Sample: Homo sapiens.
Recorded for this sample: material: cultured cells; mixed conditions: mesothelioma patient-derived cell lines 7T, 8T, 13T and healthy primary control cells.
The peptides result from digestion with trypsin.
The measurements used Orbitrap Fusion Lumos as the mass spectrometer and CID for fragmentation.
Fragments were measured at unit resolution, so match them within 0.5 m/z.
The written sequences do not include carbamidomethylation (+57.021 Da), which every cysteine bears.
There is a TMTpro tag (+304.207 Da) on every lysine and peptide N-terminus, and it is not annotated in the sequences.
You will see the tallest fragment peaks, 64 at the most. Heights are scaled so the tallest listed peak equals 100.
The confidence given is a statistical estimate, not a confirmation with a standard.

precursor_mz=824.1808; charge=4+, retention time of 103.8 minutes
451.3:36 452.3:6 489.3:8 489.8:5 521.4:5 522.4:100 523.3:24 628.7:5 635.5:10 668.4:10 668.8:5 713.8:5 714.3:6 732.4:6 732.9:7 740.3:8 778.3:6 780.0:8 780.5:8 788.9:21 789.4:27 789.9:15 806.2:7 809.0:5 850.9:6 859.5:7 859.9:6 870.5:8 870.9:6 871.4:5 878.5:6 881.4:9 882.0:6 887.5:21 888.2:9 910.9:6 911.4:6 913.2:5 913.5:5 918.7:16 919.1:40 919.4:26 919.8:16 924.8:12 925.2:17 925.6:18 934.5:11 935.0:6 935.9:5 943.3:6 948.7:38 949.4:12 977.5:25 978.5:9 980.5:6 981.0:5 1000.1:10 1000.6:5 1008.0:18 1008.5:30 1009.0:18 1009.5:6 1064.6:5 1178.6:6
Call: LMSELVSN(+0.98)GVQIYQFPTDDDTIAK - 75%
Peaks accounted for:
451.3,y1
452.3,y1 iso1
521.4,a2
522.4,y2
523.3,y2 iso1
635.5,y3
780.0,b12-H2O^2+
789.4,b12^2+
859.5,y12^2+
870.5,b13^2+
878.5,b5
925.6,b14-H2O^2+
934.5,b14^2+
977.5,b6
978.5,b6 iso1
1008.5,b15^2+